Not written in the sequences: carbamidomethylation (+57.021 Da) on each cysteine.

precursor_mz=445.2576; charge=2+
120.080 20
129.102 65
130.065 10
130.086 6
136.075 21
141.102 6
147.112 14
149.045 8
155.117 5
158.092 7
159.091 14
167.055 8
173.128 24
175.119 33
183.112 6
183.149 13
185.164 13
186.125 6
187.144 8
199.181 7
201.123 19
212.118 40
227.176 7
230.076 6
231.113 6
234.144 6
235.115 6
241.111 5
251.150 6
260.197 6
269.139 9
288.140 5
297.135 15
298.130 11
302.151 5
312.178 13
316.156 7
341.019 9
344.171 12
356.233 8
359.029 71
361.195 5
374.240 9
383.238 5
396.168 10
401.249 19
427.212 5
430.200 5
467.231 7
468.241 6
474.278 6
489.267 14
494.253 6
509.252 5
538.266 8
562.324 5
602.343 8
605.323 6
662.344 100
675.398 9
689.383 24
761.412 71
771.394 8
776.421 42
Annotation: 158.09 -> y1-NH3, 159.09 -> imm(W), 175.12 -> y1, 288.14 -> VGM internal, 302.15 -> GML internal, 344.17 -> y2-NH3, 361.20 -> y2, 474.28 -> y3, 605.32 -> y4, 662.34 -> y5, 761.41 -> y6
Putative IDs:
- KVGMLWR (secure)
PTMs: none
Molecular formula: C41H68N12O8S
Theoretical neutral mass: 888.5004 Da
Backbone bonds with an ion: 6 of 6
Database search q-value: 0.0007
Protein match: Eukaryotic translation initiation factor 4 gamma 1 (Eif4g1, Q6NZJ6)
Position in protein: 1391-1397
Species: Mus musculus

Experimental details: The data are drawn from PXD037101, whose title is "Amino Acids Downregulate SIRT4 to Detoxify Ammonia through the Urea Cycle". Sample from Mus musculus. Sample details: material: liver; extract: carbamyl-lysine peptide immunoenrichment. Proteolysis was carried out with trypsin. Tandem mass spectra were obtained on Orbitrap Fusion Lumos by means of HCD fragmentation.